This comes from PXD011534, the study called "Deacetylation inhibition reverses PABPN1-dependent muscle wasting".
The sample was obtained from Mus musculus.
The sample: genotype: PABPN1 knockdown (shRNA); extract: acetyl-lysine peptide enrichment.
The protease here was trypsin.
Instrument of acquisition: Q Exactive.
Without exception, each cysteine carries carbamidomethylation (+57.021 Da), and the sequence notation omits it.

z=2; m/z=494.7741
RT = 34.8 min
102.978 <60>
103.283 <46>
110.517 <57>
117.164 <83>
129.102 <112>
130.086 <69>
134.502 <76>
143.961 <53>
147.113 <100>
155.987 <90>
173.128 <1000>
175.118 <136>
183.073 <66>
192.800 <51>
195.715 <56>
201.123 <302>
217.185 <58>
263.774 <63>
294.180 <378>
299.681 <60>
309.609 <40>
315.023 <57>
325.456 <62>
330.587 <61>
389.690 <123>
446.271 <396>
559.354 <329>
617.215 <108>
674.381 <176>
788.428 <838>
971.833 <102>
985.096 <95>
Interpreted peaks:
m/z 175.118: y1
m/z 446.271: y3
m/z 559.354: y4
m/z 674.381: y5
m/z 788.428: y6
m/z 201.123: b2
m/z 173.128: a2
Putative peptide: SLNDITK(ac)R, probability 99%
Calculated mass: 987.5349 Da; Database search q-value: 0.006; Taxon: Mus musculus; Stretches of unproven order: S1-L2, T6-K7